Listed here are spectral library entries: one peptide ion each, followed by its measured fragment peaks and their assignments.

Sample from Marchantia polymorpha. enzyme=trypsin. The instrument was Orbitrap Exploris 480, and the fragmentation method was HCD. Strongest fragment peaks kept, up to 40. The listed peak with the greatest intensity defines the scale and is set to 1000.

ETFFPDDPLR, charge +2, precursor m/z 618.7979
120.081, 1000 <imm(F)>; 129.102, 113; 130.086, 42; 131.070, 36; 136.075, 124;
140.070, 63; 147.113, 54; 158.081, 31; 175.119, 148 <y(1)>; 185.092, 60;
185.165, 36; 195.076, 78; 199.180, 64; 201.123, 45; 203.103, 66 <a(2)>;
213.087, 270 <b(2)-H2O>; 221.128, 29; 227.175, 39; 231.097, 87 <b(2)>; 267.149, 88;
314.149, 49; 328.113, 33 <internal PDD>; 342.144, 42; 356.685, 195 <y(6)^2>; 360.155, 172 <b(3)-H2O>;
368.229, 38 <y(3)-NH3>; 378.166, 46 <b(3)>; 385.255, 550 <y(3)>; 484.349, 30; 500.282, 176 <y(4)>;
615.310, 66 <y(5)>; 621.407, 39; 695.333, 38 <y(6)-NH3>; 712.361, 804 <y(6)>; 804.391, 42;
859.431, 178 <y(7)>; 880.526, 58; 964.497, 27; 1006.496, 110 <y(8)>; 1037.439, 28
How sure: high

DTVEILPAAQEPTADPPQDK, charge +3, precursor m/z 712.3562
129.102, 69 <y(1)-H2O>; 130.086, 37 <y(1)-NH3>; 131.070, 132; 136.076, 35; 147.112, 35 <y(1)>;
149.080, 90; 169.097, 68 <internal PA>; 171.113, 37 <internal PT-CO>; 189.087, 49 <a(2)>; 199.071, 55 <b(2)-H2O>;
199.107, 35 <internal PT>; 201.123, 43 <internal TV>; 205.107, 58; 215.139, 44; 217.082, 96 <b(2)>;
223.117, 47; 229.117, 90 <internal VE>; 240.134, 50 <internal PAA>; 297.154, 36; 298.139, 144 <b(3)-H2O>;
316.150, 54 <b(3)>; 368.190, 88 <internal PAAQ>; 385.170, 86 <internal PTAD>; 427.182, 35 <b(4)-H2O>; 438.197, 75 <internal DPPQ>;
445.192, 187 <b(4)>; 456.208, 83 <internal QEPT>; 484.737, 39 <y(9)^2>; 485.239, 39 <y(9)^2 isotope>; 487.251, 54 <y(4)>;
497.234, 142 <internal PAAQE>; 540.266, 48 <b(5)-H2O>; 558.276, 96 <b(5)>; 566.292, 49 <y(5)-H2O>; 584.303, 1000 <y(5)>;
610.320, 46; 671.361, 36 <b(6)>; 881.397, 57; 968.467, 168 <y(9)>; 1097.514, 38 <y(10)>
How sure: high

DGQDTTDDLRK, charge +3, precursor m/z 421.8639
127.050, 459; 129.102, 224 <y(1)-H2O>; 130.086, 231 <y(1)-NH3>; 131.081, 444; 144.065, 284;
145.060, 587 <a(2)>; 147.113, 342 <y(1)>; 159.076, 167; 172.072, 431; 173.055, 546 <b(2)>;
175.108, 215; 183.149, 227; 186.087, 247 <internal GQ>; 189.087, 347 <internal DT-CO>; 190.082, 269;
199.071, 185 <internal DT-H2O>; 208.652, 373 <y(3)^2>; 217.082, 256 <internal DT>; 266.166, 178 <y(4)^2>; 288.203, 283;
323.680, 176 <y(5)^2>; 342.699, 468; 365.197, 311 <y(6)-H2O^2>; 373.207, 271; 374.202, 579 <y(6)^2>;
416.297, 1000 <y(3)>; 424.727, 301 <y(7)^2>; 474.254, 298; 482.240, 357 <y(8)^2>; 507.259, 282;
518.257, 167; 528.751, 189; 531.324, 470 <y(4)>; 537.756, 631 <y(9)-NH3^2>; 587.341, 179;
646.350, 871 <y(5)>; 684.391, 223; 747.399, 567 <y(6)>; 848.448, 190 <y(7)>; 963.475, 211 <y(8)>
How sure: high